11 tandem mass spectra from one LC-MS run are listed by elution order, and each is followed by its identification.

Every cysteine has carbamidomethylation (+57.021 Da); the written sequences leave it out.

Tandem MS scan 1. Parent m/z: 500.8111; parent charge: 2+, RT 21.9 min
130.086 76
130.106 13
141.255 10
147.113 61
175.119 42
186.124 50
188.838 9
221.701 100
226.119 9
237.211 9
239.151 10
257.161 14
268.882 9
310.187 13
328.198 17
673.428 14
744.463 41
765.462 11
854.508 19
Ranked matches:
* AGKALKDAVK, 0.90
Formula: C44H81N13O13
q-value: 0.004
Stretches of unproven order: A1-K3, L5-V9
Peak identities: 147.113 [y1], 673.428 [y6], 744.463 [y7], 257.161 [b3], 328.198 [b4], 854.508 [b9], 130.086 [y1-NH3], 239.151 [b3-H2O], 310.187 [b4-H2O], 186.124 [internal GK]

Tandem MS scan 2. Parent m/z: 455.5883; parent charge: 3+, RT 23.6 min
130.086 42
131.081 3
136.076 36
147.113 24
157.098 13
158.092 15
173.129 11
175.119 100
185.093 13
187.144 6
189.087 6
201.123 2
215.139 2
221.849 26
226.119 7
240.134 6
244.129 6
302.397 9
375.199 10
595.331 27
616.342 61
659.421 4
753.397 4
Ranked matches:
* RREIGHGALAER, 0.90
Formula: C56H97N23O17
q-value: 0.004
Stretches of unproven order: R1-G5, G7-L9, A10-E11
Peak identities: 175.119 [y1], 375.199 [y3], 616.342 [y6], 753.397 [y7], 158.092 [y1-NH3], 595.331 [b5-NH3]

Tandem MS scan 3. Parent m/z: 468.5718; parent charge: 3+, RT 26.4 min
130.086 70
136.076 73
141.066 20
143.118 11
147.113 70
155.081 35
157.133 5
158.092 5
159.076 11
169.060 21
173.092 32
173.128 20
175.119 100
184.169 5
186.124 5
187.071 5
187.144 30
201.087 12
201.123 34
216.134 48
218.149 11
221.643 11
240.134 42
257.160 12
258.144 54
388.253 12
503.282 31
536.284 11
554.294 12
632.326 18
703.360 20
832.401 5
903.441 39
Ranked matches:
* EGVSKAEAEDIQK, 0.99
Formula: C58H98N16O24
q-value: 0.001
Stretches of unproven order: E1-G2, V3-K5, I11-Q12
Peak identities: 147.113 [y1], 388.253 [y3], 503.282 [y4], 632.326 [y5], 703.360 [y6], 832.401 [y7], 903.441 [y8], 187.071 [b2], 130.086 [y1-NH3], 257.160 [y2-H2O], 169.060 [b2-H2O], 554.294 [b6-H2O], 159.076 [a2], 258.144 [a3], 173.092 [internal AE-CO], 201.087 [internal AE], 216.134 [internal SK]

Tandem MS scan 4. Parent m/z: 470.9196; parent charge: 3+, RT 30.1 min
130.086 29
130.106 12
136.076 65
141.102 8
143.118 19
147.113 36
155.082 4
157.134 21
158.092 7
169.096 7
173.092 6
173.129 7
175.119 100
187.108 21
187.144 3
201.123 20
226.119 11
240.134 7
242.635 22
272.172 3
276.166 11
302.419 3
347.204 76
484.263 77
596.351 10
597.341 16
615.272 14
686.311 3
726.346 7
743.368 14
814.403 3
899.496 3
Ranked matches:
* KDRVEDALHATR, 0.99
Formula: C58H99N21O20
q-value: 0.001
Stretches of unproven order: K1-D6
Peak identities: 175.119 [y1], 276.166 [y2], 347.204 [y3], 484.263 [y4], 242.635 [y4²⁺], 597.341 [y5], 743.368 [b6], 814.403 [b7], 158.092 [y1-NH3], 226.119 [b2-H2O], 726.346 [b6-NH3], 155.082 [internal AT-H2O], 173.092 [internal AT]

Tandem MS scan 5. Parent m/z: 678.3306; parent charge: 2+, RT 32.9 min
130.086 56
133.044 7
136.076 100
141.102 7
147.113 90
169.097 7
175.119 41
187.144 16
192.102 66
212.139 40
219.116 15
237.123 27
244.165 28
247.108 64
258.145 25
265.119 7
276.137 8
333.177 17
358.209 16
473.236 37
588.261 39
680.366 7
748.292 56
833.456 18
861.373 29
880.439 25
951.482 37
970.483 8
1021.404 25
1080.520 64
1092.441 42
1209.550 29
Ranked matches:
* M(ox)KEAAEAYLGEK, 0.99
Formula: C58H94N14O21S
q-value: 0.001
Stretches of unproven order: M1-K2, A5-E6, A7-L9
Peak identities: 147.113 [y1], 333.177 [y3], 680.366 [y6], 880.439 [y8], 951.482 [y9], 276.137 [b2], 1080.520 [b10], 1209.550 [b11], 130.086 [y1-NH3], 258.145 [y2-H2O], 212.139 [b2-CH4SO], 136.076 [imm. Y]

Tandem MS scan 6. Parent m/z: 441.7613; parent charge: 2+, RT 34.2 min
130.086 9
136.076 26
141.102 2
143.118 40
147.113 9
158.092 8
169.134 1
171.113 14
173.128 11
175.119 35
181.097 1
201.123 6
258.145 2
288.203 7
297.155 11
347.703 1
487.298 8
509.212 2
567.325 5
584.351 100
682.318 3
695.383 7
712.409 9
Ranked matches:
* LGGAPGAALR, 0.99
Formula: C38H67N13O11
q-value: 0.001
Stretches of unproven order: L1-G2, G3-A4, G6-A8
Peak identities: 175.119 [y1], 288.203 [y2], 487.298 [y5], 584.351 [y6], 712.409 [y8], 171.113 [b2], 158.092 [y1-NH3], 567.325 [y6-NH3], 695.383 [y8-NH3], 143.118 [a2], 297.155 [internal APGA]

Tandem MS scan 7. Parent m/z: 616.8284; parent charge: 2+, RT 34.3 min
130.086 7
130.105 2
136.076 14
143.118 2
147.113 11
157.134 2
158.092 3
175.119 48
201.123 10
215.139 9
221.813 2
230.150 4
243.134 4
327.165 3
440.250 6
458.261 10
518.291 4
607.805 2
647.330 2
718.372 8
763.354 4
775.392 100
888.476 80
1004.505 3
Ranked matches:
* DTKLGAEEITR, 0.99
Formula: C51H89N15O20
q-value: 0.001
Stretches of unproven order: D1-K3, E8-T10
Peak identities: 175.119 [y1], 518.291 [y4], 647.330 [y5], 718.372 [y6], 775.392 [y7], 888.476 [y8], 458.261 [b4], 158.092 [y1-NH3], 327.165 [b3-H2O], 440.250 [b4-H2O], 215.139 [internal IT], 230.150 [internal TK], 243.134 [internal EI]

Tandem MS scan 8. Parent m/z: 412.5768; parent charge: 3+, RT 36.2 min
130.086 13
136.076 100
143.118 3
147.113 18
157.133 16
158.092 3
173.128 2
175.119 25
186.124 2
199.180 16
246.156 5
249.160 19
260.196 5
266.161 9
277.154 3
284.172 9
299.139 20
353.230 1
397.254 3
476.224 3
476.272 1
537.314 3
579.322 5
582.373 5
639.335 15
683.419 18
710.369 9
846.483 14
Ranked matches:
* ILYYTGKIHK, 0.99
Formula: C60H94N14O14
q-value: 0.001
Stretches of unproven order: I1-Y3, G6-K7
Peak identities: 147.113 [y1], 284.172 [y2], 397.254 [y3], 582.373 [y5], 683.419 [y6], 846.483 [y7], 130.086 [y1-NH3], 266.161 [y2-H2O], 199.180 [a2], 186.124 [internal GK], 249.160 [internal LY-CO], 277.154 [internal LY], 136.076 [imm. Y]

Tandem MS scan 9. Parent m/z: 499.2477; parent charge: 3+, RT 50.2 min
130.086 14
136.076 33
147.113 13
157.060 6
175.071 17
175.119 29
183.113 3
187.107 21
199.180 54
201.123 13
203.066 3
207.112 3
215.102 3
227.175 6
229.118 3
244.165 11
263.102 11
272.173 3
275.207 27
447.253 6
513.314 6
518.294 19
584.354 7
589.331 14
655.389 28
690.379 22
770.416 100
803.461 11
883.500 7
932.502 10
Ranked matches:
* DSFDVELTAAGDKK, 0.99
Formula: C64H102N16O25
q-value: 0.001
Stretches of unproven order: D1-S2, F3-V5, G11-D12
Peak identities: 147.113 [y1], 275.207 [y2], 447.253 [y4], 518.294 [y5], 589.331 [y6], 690.379 [y7], 803.461 [y8], 932.502 [y9], 203.066 [b2], 130.086 [y1-NH3], 187.107 [y3-NH3²⁺], 175.071 [a2]

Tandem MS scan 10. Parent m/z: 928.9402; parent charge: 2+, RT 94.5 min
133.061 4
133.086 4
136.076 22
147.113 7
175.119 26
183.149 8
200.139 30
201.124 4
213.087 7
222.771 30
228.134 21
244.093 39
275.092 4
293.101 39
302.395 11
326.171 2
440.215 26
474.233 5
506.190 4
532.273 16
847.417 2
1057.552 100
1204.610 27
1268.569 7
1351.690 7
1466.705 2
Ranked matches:
* DQFDFFPLTVDVEER, 0.99
Formula: C85H121N19O28
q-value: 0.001
Stretches of unproven order: D1-Q2, P7-L8, T9-D11, V12-E14
Peak identities: 175.119 [y1], 532.273 [y4], 847.417 [y7], 1057.552 [y9], 1204.610 [y10], 1351.690 [y11], 1466.705 [y12], 244.093 [b2], 506.190 [b4], 201.124 [internal TV]

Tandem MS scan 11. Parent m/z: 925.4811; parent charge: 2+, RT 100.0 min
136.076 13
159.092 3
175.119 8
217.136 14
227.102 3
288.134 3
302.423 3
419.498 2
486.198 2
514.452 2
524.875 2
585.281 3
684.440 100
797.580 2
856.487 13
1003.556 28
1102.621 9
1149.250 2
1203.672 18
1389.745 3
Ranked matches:
* MLDTWTVFGDPSLLVR, 0.90
Formula: C85H132N20O24S
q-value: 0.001
Stretches of unproven order: M1-T4, G9-D10, P11-V15
Peak identities: 175.119 [y1], 684.440 [y6], 856.487 [y8], 1003.556 [y9], 1102.621 [y10], 1203.672 [y11], 1389.745 [y12], 217.136 [a2], 288.134 [internal TW], 159.092 [imm. W]

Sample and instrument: The peptides result from digestion with trypsin. Tandem mass spectra were obtained on Q Exactive.